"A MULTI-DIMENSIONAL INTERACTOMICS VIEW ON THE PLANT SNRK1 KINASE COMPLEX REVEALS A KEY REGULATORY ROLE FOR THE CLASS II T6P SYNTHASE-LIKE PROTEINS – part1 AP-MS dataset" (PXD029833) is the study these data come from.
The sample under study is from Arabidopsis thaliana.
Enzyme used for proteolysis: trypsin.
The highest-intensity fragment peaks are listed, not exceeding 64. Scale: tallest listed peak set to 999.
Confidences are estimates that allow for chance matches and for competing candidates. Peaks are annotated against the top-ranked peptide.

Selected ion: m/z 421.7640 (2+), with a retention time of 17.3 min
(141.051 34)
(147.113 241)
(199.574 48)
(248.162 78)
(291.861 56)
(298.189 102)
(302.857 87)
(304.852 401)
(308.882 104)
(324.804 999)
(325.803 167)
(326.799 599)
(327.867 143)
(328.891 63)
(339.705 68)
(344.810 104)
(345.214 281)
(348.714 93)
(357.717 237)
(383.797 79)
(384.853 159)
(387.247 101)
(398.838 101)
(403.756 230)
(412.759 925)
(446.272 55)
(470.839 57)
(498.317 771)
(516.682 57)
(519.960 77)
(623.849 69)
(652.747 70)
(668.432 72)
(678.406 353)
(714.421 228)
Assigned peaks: 147.113 y1 +K, 248.162 y2 +T, 345.214 y3 +P, 498.317 b4, 298.189 b5++ +P, 348.714 b6++ +T, 678.406 b6-H2O, 339.705 b6-H2O++, 412.759 precursor-H2O++
Best match: RNVKPTK (prob. 55%)